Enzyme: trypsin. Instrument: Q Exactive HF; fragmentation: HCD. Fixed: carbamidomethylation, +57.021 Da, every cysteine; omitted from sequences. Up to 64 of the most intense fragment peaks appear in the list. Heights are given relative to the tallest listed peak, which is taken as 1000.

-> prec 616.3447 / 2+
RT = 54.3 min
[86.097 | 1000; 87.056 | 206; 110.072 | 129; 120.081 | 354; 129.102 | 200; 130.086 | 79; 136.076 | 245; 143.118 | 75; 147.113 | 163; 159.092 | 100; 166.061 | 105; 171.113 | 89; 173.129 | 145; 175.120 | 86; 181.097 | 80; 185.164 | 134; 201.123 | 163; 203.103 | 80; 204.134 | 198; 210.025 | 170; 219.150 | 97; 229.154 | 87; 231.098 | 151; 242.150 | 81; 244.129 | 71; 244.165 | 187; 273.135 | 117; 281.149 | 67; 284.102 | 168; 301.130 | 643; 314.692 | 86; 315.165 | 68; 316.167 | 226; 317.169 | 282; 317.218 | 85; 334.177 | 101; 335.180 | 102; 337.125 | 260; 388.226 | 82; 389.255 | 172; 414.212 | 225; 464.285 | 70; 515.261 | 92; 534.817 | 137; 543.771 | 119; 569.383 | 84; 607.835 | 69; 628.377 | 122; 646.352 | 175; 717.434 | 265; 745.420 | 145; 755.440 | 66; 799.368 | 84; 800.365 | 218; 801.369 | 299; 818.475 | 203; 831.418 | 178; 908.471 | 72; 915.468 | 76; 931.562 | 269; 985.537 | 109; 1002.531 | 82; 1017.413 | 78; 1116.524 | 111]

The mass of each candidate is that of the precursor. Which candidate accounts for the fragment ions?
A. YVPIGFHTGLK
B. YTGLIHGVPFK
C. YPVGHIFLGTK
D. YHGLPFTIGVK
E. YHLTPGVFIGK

The answer is E, YHLTPGVFIGK. Matched b and y ions stand at 4 for A, 2 for B, 3 for C, 4 for D and 12 for E.

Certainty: 0.99
Fragment annotation:
  86.097 immonium L/I
  301.130 b2
  120.081 immonium F
  931.562 y9
  717.434 y7
  136.076 immonium Y
  414.212 b3
  818.475 y8
  129.102 y1-H2O
  204.134 y2
  147.113 y1
  534.817 y10++
  110.072 immonium H
  273.135 a2
  515.261 b4
  171.113 internal-IG
  317.218 y3
  130.086 y1-NH3
  915.468 b8
  143.118 internal-IG-CO
  464.285 y4
  607.835 precursor-NH3++